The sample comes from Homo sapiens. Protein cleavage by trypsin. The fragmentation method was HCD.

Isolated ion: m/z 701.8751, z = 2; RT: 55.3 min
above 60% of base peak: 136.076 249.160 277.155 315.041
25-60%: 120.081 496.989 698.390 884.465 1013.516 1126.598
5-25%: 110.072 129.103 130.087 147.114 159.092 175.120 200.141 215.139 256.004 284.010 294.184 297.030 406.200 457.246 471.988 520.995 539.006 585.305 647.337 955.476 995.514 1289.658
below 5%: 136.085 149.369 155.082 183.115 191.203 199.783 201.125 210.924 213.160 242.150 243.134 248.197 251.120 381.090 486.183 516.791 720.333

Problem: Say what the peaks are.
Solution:
mz,ion
147.114,y1 +K
294.184,y2 +F
457.246,y3 +Y
585.305,y4 +Q
698.390,y5 +L
884.465,y6 +W
1013.516,y7 +E
1126.598,y8 +L
1289.658,y9 +Y
277.155,b2 +IY
129.103,y1-H2O
130.087,y1-NH3
249.160,a2
215.139,internal LE-CO
242.150,internal LQ
243.134,internal LE
406.200,internal YLE
120.081,imm(F)
136.076,imm(Y)
159.092,imm(W)

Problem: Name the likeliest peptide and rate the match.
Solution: IYLEWLQYFK
Posterior probability: 0.99

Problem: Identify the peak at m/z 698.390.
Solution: m/z 698.390 is due to y5, that is, the last 5 residues (LQYFK), charge 1+.

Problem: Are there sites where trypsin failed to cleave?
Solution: No, none.